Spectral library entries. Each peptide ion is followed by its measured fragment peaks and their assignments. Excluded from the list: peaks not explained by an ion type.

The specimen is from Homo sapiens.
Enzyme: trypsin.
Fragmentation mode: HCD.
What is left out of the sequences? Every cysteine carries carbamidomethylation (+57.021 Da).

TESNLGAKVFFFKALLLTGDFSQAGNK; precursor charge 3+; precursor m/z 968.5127
120.081 372 F immonium
129.102 947 y1-H2O
147.113 119 y1
157.134 115 int AL-CO
185.128 163 int AL
200.139 120 int AK
202.082 238 int SN
203.102 477 a2
231.097 630 b2
261.156 147 y2
267.149 107 int FF-CO
276.170 186 int FK
295.143 96 int FF
298.212 190 int ALL
313.223 125 int KAL
315.166 99 int SNL
318.129 101 b3
318.176 290 y3
389.214 548 y4
414.161 216 b4-H2O
426.307 334 int KALL
432.172 166 b4
500.242 223 y5-NH3
527.245 145 b5-H2O
528.233 104 b5-NH3
545.256 259 b5
604.304 341 y6
656.288 209 b7-NH3
751.372 690 y7
761.906 104 b14-H2O 2+
770.912 137 b14 2+
866.395 199 y8
882.467 157 b9-H2O
900.478 249 b9
923.420 999 y9
1024.467 908 y10
1047.544 112 b10
1137.552 524 y11
1250.638 317 y12
1341.684 127 b12
1363.724 168 y13
1434.760 179 y14
Posterior probability: 0.99

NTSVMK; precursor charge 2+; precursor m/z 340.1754
129.103 433 y1-H2O
130.086 367 y1-NH3
147.113 777 y1
159.113 50 int SV-CO
187.108 35 int SV
188.103 400 a2
199.071 65 b2-NH3
216.099 199 b2
260.143 73 y2-H2O
278.154 655 y2
331.171 64 parent-H2O 2+
331.665 61 parent-NH3 2+
377.222 413 y3
384.188 74 b4-H2O
464.254 999 y4
565.300 289 y5
Posterior probability: 0.99

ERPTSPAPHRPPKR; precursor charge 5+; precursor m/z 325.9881
112.088 38 R-NH3 immonium
141.103 168 int PA-CO
157.098 26 int SP-CO
169.098 102 int PA
175.120 124 y1
185.093 27 int SP
235.120 30 int PH
268.142 338 b2-H2O
277.142 29 b5-H2O 2+
286.153 55 b2
294.169 16 int HR
296.518 185 y7 3+
320.197 38 y8 3+
352.548 247 y9 3+
365.196 46 b3-H2O
381.559 40 y10 3+
387.233 34 y6-NH3 2+
391.224 37 int PHR
395.747 147 y6 2+
435.760 80 y7-NH3 2+
442.243 15 int RPTS
444.273 999 y7 2+
466.244 146 b4-H2O
471.280 22 y8-NH3 2+
479.792 310 y8 2+
484.256 30 b4
497.324 109 y4
528.319 181 y9 2+
553.276 18 b5-H2O
571.835 29 y10 2+
636.399 20 y5-NH3
713.427 45 int PHRPPK
Posterior probability: 0.99